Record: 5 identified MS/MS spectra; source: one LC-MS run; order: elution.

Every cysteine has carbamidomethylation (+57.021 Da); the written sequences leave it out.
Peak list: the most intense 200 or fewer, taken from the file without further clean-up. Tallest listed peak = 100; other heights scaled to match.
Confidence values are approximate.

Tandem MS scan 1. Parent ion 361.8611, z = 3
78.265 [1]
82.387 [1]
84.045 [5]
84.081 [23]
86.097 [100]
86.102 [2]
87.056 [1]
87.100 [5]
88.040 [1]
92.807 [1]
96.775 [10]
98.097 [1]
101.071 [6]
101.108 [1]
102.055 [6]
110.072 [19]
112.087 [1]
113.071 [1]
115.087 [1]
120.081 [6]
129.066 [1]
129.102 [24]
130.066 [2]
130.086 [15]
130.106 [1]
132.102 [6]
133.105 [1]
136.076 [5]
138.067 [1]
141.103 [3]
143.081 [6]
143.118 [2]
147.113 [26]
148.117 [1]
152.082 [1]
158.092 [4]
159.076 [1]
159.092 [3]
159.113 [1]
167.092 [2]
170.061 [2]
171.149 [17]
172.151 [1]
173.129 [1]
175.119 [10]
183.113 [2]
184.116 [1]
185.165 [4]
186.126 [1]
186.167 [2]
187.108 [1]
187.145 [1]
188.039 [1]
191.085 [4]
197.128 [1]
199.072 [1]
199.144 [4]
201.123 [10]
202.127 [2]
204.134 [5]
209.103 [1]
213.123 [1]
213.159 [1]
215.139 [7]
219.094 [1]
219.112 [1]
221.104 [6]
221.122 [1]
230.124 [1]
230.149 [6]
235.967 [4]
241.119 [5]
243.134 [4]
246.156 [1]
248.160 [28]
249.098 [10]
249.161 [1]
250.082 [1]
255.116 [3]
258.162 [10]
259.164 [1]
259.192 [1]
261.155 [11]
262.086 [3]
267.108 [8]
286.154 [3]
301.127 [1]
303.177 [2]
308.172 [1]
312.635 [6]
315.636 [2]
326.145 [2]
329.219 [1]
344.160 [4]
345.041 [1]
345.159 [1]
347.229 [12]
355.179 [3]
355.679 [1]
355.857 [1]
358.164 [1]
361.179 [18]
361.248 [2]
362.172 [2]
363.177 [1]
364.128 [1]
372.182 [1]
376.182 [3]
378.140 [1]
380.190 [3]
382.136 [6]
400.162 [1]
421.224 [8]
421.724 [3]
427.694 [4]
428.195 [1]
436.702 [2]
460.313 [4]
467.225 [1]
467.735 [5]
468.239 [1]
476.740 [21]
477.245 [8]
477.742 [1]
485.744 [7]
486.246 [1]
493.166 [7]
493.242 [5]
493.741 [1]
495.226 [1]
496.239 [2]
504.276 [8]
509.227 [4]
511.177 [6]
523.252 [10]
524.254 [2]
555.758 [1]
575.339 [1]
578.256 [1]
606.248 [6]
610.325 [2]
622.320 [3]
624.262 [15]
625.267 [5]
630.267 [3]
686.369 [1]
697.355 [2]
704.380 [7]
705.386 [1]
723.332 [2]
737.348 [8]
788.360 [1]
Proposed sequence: LEHEDLVTK (prob. 99%)
Chemical formula: C47H78N12O17 | Monoisotopic mass: 1082.5608 Da | Bonds covered: 8 of 8 | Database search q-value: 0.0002 | Residues whose order the peaks leave open: none
Labelled peaks:
- y1, 147.113
- y2, 248.160
- y3, 347.229
- y4, 460.313
- y5, 575.339
- y6, 704.380
- y7++, 421.224
- y8++, 485.744
- b2, 243.134
- b3, 380.190
- b5, 624.262
- b5++, 312.635
- b6, 737.348
- y1-H2O, 129.102
- y1-NH3, 130.086
- y2-H2O, 230.149
- y3-H2O, 329.219
- y6-H2O, 686.369
- y8-H2O++, 476.740
- b5-H2O, 606.248
- a2, 215.139
- precursor-H2O+++, 355.857
- internal-VT-CO, 173.129
- internal-VT-H2O, 183.113
- internal-LV-CO, 185.165
- internal-VT, 201.123
- internal-LV, 213.159
- internal-EH-H2O, 249.098
- internal-EH, 267.108
- internal-HED-H2O, 364.128
- internal-HED, 382.136
- internal-EHED, 511.177
- Imm-E-H2O, 84.045
- Imm-K-NH3, 84.081
- Imm-L/I, 86.097
- Imm-D, 88.040
- Imm-K, 101.108
- Imm-E, 102.055
- Imm-H, 110.072
- Imm-L/I M+1, 87.100
- y1-H2O M+1, 130.106
- y1 M+1, 148.117
- internal-VT M+1, 202.127
- y2 M+1, 249.161
- y7++ M+1, 421.724
- y8-H2O++ M+1, 477.245
- y8-H2O++ M+2, 477.742
- y8++ M+1, 486.246
- b5 M+1, 625.267
- y6 M+1, 705.386

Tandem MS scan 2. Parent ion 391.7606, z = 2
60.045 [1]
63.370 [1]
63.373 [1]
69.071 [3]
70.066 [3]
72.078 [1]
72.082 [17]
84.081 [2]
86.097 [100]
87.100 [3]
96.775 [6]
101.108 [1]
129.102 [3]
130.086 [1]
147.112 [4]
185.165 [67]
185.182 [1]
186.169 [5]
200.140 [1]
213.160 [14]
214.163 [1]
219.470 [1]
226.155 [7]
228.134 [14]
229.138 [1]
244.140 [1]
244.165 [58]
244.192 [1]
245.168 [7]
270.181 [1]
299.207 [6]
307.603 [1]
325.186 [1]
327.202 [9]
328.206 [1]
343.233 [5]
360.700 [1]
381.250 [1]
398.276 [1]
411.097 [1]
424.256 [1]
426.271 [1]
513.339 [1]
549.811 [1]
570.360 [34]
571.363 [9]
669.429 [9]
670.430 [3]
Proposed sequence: IVGGIVPK (prob. 99%)
Chemical formula: C37H67N9O9 | Monoisotopic mass: 781.5062 Da | Bonds covered: 7 of 7 | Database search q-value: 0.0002 | Residues whose order the peaks leave open: none
Labelled peaks:
- y1, 147.112
- y2, 244.165
- y3, 343.233
- y5, 513.339
- y6, 570.360
- y7, 669.429
- b2, 213.160
- b3, 270.181
- b4, 327.202
- y1-H2O, 129.102
- y1-NH3, 130.086
- y2-H2O, 226.155
- a2, 185.165
- a4, 299.207
- internal-GGI, 228.134
- Imm-P, 70.066
- Imm-V, 72.082
- Imm-K-NH3, 84.081
- Imm-L/I, 86.097
- Imm-K, 101.108
- Imm-L/I M+1, 87.100
- a2 M+1, 186.169
- b2 M+1, 214.163
- internal-GGI M+1, 229.138
- y2 M+1, 245.168
- b4 M+1, 328.206
- y6 M+1, 571.363
- y7 M+1, 670.430

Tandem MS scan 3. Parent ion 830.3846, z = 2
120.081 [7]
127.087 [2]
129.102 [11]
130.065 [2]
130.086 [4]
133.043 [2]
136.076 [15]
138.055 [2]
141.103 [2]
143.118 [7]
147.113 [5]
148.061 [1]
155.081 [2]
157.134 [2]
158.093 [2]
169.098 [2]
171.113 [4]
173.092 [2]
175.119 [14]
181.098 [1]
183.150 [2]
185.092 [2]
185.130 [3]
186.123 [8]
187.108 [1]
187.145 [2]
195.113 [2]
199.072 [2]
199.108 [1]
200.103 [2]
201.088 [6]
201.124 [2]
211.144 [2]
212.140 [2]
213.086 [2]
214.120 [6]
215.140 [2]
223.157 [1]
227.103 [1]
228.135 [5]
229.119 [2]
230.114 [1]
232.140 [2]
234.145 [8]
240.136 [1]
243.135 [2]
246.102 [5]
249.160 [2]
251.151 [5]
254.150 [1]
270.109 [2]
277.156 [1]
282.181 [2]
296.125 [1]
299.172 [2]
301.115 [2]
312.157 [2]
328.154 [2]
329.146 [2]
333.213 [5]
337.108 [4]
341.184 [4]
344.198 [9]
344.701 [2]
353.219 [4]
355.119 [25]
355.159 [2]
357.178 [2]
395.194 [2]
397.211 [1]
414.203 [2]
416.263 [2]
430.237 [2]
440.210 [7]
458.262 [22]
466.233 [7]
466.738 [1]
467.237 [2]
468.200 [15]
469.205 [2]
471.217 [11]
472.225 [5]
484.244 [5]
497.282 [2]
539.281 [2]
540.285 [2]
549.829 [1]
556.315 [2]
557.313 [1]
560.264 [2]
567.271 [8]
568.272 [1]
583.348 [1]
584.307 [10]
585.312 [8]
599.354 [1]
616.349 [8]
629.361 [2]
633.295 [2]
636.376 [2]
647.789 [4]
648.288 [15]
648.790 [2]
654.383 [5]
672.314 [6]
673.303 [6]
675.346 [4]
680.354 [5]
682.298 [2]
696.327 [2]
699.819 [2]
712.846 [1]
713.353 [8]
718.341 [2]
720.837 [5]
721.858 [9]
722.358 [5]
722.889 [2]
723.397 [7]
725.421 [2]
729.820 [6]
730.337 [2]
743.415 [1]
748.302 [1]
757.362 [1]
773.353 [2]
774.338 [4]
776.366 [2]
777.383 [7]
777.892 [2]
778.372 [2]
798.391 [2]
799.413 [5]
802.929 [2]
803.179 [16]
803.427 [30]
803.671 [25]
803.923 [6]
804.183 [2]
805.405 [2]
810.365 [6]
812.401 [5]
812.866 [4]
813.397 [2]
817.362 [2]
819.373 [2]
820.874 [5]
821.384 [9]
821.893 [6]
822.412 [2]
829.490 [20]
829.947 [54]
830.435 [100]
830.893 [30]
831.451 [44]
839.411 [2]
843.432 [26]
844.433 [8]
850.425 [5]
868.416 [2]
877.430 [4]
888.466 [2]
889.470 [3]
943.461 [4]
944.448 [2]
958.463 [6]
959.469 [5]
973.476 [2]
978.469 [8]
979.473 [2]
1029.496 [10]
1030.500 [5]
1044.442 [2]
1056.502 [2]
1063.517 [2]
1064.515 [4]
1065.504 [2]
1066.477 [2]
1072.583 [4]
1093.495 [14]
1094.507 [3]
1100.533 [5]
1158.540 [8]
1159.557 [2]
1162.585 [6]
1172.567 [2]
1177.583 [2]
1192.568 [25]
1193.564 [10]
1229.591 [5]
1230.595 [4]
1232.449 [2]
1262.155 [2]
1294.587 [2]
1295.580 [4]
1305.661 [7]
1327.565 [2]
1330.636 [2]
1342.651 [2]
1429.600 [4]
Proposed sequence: GCHIVDTTCPWVSK (prob. 99%)
Chemical formula: C71H110N20O22S2 | Monoisotopic mass: 1658.7545 Da | Bonds covered: 11 of 13 | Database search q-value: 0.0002 | Residues whose order the peaks leave open: G1-C2, P10-W11
Labelled peaks:
- y1, 147.113
- y2, 234.145
- y3, 333.213
- y5, 616.349
- y6, 776.366
- y7, 877.430
- y8, 978.469
- y9, 1093.495
- y10, 1192.568
- y11, 1305.661
- y12++, 721.858
- b3, 355.119
- b4, 468.200
- b5, 567.271
- b6, 682.298
- b11, 1327.565
- y1-H2O, 129.102
- y1-NH3, 130.086
- y12-H2O++, 712.846
- y12-NH3++, 713.353
- b3-H2O, 337.108
- a4, 440.210
- precursor-H2O++, 821.384
- Imm-C(cam), 133.043
- b4 M+1, 469.205
- b5 M+1, 568.272
- y12++ M+1, 722.358
- precursor-H2O++ M+1, 821.893
- y8 M+1, 979.473
- y9 M+1, 1094.507
- y10 M+1, 1193.564

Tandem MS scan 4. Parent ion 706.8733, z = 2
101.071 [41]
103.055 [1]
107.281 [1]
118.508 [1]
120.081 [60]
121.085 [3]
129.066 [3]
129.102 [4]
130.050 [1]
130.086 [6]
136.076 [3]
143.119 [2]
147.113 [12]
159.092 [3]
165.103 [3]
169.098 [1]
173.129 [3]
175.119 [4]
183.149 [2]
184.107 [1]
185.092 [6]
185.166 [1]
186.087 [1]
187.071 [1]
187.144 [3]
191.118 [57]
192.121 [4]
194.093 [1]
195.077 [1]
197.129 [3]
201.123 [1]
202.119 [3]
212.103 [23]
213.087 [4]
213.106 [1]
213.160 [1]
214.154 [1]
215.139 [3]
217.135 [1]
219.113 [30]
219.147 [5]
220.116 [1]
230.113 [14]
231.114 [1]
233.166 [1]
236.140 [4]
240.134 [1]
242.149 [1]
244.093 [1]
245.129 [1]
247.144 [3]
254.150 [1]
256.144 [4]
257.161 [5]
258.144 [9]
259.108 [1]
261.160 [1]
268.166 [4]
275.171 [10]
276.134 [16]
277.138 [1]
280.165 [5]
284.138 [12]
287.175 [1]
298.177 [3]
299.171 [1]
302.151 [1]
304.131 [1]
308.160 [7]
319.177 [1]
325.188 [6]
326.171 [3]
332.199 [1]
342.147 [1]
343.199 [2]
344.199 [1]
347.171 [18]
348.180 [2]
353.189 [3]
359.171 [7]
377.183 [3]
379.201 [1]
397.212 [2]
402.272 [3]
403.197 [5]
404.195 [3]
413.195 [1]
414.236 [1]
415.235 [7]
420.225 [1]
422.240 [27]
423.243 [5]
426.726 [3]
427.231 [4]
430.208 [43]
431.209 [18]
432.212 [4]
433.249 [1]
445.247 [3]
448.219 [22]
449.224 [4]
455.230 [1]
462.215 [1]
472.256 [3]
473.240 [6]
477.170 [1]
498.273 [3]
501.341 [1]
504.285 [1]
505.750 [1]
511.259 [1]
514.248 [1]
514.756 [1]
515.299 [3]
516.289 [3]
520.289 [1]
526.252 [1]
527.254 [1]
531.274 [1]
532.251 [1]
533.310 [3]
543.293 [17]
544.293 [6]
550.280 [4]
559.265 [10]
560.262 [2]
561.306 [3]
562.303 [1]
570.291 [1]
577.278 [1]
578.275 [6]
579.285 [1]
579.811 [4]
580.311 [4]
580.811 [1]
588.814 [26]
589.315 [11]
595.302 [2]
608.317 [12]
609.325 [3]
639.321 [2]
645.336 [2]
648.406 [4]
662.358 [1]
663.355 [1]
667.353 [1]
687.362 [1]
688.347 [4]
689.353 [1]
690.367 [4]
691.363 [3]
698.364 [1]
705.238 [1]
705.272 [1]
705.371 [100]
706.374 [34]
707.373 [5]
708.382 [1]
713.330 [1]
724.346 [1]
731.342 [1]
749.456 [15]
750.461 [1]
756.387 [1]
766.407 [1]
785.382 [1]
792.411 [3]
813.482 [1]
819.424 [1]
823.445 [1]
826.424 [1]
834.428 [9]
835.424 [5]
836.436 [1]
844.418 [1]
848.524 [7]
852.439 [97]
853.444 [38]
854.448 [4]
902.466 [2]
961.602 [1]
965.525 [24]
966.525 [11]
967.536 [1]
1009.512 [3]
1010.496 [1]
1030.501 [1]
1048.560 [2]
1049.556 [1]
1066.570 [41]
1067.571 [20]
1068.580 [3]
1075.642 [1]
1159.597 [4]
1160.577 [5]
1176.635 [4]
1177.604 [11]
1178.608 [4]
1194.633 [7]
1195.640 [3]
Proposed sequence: AFQTIFPWFQK (prob. 99%)
Chemical formula: C72H97N15O15 | Monoisotopic mass: 1411.7289 Da | Bonds covered: 9 of 10 | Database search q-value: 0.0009 | Residues whose order the peaks leave open: A1-F2
Labelled peaks:
- y1, 147.113
- y2, 275.171
- y3, 422.240
- y4, 608.317
- y5++, 353.189
- y6, 852.439
- y6++, 426.726
- y7, 965.525
- y8, 1066.570
- y9, 1194.633
- b2, 219.113
- b3, 347.171
- b4, 448.219
- b5, 561.306
- y1-H2O, 129.102
- y1-NH3, 130.086
- y2-H2O, 257.161
- y2-NH3, 258.144
- y5-NH3, 688.347
- y8-H2O, 1048.560
- y9-NH3, 1177.604
- y9-H2O++, 588.814
- b4-H2O, 430.208
- b5-H2O, 543.293
- b6-H2O, 690.367
- a2, 191.118
- a3, 319.177
- a4, 420.225
- a5, 533.310
- precursor-NH3++, 698.364
- internal-TI-CO, 187.144
- internal-TI-H2O, 197.129
- internal-QT-CO, 202.119
- internal-QT-H2O, 212.103
- internal-TI, 215.139
- internal-FP-CO, 217.135
- internal-QT, 230.113
- internal-IF-CO, 233.166
- internal-FP, 245.129
- internal-PW-CO, 256.144
- internal-IF, 261.160
- internal-FQ, 276.134
- internal-PW, 284.138
- internal-QTI-H2O, 325.188
- internal-QTI, 343.199
- internal-FQT-H2O, 359.171
- internal-FQT, 377.183
- internal-FPW, 431.209
- internal-WFQ, 462.215
- internal-IFPW, 544.293
- internal-PWFQ, 559.265
- internal-FPWF, 578.275
- Imm-Q, 101.071
- Imm-F, 120.081
- Imm-W, 159.092
- Imm-F M+1, 121.085
- a2 M+1, 192.121
- internal-QT-H2O M+1, 213.106
- b2 M+1, 220.116
- internal-QT M+1, 231.114
- internal-FQ M+1, 277.138
- y3 M+1, 423.243
- internal-FPW M+1, 432.212
- b4 M+1, 449.224
- y9-H2O++ M+1, 589.315
- y4 M+1, 609.325
- y5-NH3 M+1, 689.353
- y6 M+1, 853.444
- y6 M+2, 854.448
- y7 M+1, 966.525
- y7 M+2, 967.536
- y8-H2O M+1, 1049.556
- y8 M+1, 1067.571
- y8 M+2, 1068.580
- y9-NH3 M+1, 1178.608
- y9 M+1, 1195.640

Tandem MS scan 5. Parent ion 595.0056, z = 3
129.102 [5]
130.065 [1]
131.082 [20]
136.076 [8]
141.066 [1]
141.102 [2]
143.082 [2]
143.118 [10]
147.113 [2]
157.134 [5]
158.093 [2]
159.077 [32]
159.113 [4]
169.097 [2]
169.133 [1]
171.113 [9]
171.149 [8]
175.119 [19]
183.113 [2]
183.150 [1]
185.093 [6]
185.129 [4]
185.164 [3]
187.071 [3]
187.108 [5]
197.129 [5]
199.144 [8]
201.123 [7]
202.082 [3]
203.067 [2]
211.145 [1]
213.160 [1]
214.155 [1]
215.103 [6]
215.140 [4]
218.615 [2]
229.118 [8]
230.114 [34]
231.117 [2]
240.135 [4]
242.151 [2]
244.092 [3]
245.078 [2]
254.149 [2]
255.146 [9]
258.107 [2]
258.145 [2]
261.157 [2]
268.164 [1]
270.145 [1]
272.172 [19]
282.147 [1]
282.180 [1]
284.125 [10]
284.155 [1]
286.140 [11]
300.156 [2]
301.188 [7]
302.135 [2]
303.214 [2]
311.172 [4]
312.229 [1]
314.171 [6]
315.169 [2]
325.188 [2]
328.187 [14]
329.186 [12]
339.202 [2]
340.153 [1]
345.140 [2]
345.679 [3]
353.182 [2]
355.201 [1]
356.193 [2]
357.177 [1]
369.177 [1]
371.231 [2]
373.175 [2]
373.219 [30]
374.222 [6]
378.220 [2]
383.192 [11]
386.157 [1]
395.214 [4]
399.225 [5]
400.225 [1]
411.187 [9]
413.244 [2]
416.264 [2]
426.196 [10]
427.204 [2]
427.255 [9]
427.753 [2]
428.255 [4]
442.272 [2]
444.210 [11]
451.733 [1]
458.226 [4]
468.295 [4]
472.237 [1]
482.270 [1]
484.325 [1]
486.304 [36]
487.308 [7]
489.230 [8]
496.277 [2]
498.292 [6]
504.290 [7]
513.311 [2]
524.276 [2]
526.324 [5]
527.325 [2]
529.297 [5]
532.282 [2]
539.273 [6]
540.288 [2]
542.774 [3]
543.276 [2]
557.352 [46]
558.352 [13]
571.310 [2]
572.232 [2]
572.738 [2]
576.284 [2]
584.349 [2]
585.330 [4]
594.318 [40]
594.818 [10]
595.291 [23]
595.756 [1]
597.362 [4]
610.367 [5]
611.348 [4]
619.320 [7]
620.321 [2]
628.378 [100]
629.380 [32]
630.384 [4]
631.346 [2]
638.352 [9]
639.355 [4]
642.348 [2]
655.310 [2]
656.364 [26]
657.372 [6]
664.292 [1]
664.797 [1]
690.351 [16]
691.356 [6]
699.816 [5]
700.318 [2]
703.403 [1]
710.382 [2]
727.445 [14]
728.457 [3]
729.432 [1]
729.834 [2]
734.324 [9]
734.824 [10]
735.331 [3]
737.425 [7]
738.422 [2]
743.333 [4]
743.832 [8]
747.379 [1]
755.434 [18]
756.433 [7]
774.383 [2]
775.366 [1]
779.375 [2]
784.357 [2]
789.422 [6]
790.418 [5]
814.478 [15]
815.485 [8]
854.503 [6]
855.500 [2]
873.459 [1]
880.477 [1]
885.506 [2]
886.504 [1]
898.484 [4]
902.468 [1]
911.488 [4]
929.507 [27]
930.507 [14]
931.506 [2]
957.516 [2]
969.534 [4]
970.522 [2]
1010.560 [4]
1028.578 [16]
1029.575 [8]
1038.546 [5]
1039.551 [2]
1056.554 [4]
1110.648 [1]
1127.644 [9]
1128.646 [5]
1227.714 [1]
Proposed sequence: SAAVDIVVVDSVAALTPR (prob. 99%)
Chemical formula: C78H135N21O26 | Monoisotopic mass: 1781.9887 Da | Bonds covered: 14 of 17 | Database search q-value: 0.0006 | Residues whose order the peaks leave open: S1-A2, I6-V7
Labelled peaks:
- y1, 175.119
- y2, 272.172
- y3, 373.219
- y4, 486.304
- y6, 628.378
- y7, 727.445
- y8, 814.478
- y9, 929.507
- y10, 1028.578
- y11, 1127.644
- b2, 159.077
- b3, 230.114
- b4, 329.186
- b5, 444.210
- b7, 656.364
- b8, 755.434
- b9, 854.503
- b10, 969.534
- b11, 1056.554
- y1-NH3, 158.093
- y2-NH3, 255.146
- y3-NH3, 356.193
- y4-H2O, 468.295
- y6-H2O, 610.367
- y6-NH3, 611.348
- y8-NH3++, 399.225
- y9-H2O, 911.488
- y10-H2O, 1010.560
- b2-H2O, 141.066
- b4-H2O, 311.172
- b5-H2O, 426.196
- b7-H2O, 638.352
- b8-H2O, 737.425
- b11-H2O, 1038.546
- a2, 131.082
- a4, 301.188
- internal-AA, 143.082
- internal-AV-CO, 143.118
- internal-AL-CO, 157.134
- internal-SV-CO, 159.113
- internal-SV-H2O, 169.097
- internal-AV, 171.113
- internal-VV-CO, 171.149
- internal-AL, 185.129
- internal-IV-CO, 185.164
- internal-SV, 187.108
- internal-LT-H2O, 197.129
- internal-VV, 199.144
- internal-DI-CO, 201.123
- internal-DS, 203.067
- internal-IV, 213.160
- internal-VD, 215.103
- internal-LT, 215.140
- internal-DI, 229.118
- internal-SVA-H2O, 240.135
- internal-AAV, 242.151
- internal-SVA, 258.145
- internal-VDS-H2O, 284.125
- internal-AVD, 286.140
- internal-VDS, 302.135
- internal-IVV, 312.229
- internal-VVD, 314.171
- internal-VDI, 328.187
- internal-AAVD, 357.177
- internal-DSVA, 373.175
- internal-VVVD, 413.244
- internal-VDIV, 427.255
- b3 M+1, 231.117
- y3 M+1, 374.222
- internal-VDIV M+1, 428.255
- y4 M+1, 487.308
- y6 M+1, 629.380
- y6 M+2, 630.384
- b7-H2O M+1, 639.355
- b7 M+1, 657.372
- b8-H2O M+1, 738.422
- b8 M+1, 756.433
- y8 M+1, 815.485
- b9 M+1, 855.500
- y9 M+1, 930.507
- y9 M+2, 931.506
- y10 M+1, 1029.575
- b11-H2O M+1, 1039.551
- y11 M+1, 1128.646

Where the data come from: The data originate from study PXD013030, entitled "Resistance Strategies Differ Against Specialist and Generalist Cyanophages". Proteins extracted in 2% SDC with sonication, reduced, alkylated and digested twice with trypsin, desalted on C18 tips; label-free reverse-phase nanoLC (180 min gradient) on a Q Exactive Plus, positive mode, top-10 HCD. Recorded for this sample: organism: Synechococcus; treatment: cyanophage infection. The peptides result from digestion with trypsin. Fragmentation technique: HCD.